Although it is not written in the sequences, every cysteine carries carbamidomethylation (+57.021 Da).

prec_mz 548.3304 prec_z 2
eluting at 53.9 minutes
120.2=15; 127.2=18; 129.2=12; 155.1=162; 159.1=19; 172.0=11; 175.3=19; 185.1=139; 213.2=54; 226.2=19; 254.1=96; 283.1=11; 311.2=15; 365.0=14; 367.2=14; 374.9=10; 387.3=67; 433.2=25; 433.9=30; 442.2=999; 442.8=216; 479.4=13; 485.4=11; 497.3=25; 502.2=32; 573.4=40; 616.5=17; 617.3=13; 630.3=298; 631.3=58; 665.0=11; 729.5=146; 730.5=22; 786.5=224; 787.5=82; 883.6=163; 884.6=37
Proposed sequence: LVPGVGADIVR
Estimated confidence: confident
Elemental formula: C49H86N14O14
Error: +1.3 ppm
Explained intensity: 75%
Cleavages seen: 7 of 10
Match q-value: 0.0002
Protein: Phosphoribosylformylglycinamidine cyclo-ligase (purM, A0AAX3WL74)
Protein positions: 117-127
Order taken from the database: L1-V2, I9-R11
Ions assigned: 442.2 y(9)++; 630.3 y(6)+; 786.5 y(8)+; 883.6 y(9)+; 729.5 y(7)+; 185.1 a(2)+; 787.5 y(8)+ 13C; 387.3 y(3)+; 631.3 y(6)+ 13C; 213.2 b(2)+; 573.4 y(5)+; 884.6 y(9)+ 13C; 502.2 y(4)+; 730.5 y(7)+ 13C

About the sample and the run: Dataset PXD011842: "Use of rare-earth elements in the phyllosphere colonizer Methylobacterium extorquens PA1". The sample under study is from Methylorubrum extorquens PA1. Experimental condition: strain: PA1; material: bacterial cells. Peptides were generated by digestion with trypsin. Note that the data were acquired on Orbitrap Fusion with HCD fragmentation. MS2 resolution: low (0.5 m/z tolerance).